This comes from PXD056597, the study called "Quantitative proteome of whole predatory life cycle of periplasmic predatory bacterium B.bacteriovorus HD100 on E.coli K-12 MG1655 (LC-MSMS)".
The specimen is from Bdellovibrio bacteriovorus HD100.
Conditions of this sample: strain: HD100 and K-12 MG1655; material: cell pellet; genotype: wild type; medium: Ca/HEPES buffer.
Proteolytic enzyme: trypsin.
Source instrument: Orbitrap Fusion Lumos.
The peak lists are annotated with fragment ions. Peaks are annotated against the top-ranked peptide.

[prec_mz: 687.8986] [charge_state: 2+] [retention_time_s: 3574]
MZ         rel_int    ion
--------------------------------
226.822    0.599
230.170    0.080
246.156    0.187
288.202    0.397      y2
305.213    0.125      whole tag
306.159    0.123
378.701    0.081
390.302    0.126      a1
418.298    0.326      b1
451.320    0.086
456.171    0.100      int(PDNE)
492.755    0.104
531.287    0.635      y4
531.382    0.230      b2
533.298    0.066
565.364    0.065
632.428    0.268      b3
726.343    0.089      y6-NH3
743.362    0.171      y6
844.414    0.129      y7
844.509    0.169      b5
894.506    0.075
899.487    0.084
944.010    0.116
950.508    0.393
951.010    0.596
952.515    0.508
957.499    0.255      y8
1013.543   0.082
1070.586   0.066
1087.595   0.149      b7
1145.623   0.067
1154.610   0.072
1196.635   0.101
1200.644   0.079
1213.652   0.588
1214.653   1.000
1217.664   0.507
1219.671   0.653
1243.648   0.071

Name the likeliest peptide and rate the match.
(tmtpro)-LITPDNEIR, probability 0.99